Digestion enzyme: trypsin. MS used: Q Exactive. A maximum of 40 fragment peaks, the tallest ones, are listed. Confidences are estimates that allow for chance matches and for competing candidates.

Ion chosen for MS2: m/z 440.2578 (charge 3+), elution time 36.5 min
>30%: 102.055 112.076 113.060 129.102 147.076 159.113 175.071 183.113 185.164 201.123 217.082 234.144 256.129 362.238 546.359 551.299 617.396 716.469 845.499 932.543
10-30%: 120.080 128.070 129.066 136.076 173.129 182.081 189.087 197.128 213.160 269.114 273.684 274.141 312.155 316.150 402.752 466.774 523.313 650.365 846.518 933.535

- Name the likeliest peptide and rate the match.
  SSVLSEVAALKSK
Match confidence: 0.99

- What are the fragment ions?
  102.055 [immonium E] | 129.102 [y1-H2O] | 147.076 [a2] | 173.129 [LS-CO internal] | 175.071 [b2] | 183.113 [LS-H2O internal] | 185.164 [VL-CO internal] | 189.087 [SE-CO internal] | 201.123 [LS internal] | 213.160 [VL internal] | 217.082 [SE internal] | 234.144 [y2] | 256.129 [b3-H2O] | 273.684 [y5^2] | 274.141 [b3] | 316.150 [SEV internal] | 362.238 [y3] | 466.774 [y9^2] | 523.313 [y10^2] | 546.359 [y5] | 617.396 [y6] | 716.469 [y7] | 845.499 [y8] | 932.543 [y9]

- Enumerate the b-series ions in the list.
  b2 and b3.

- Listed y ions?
  y2, y3, y5, y6, y7, y8, y9 and y10.

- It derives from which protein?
  Probable beta-glucosidase btgE (btgE, Q4WC60, Aspergillus fumigatus), residues 326 to 338.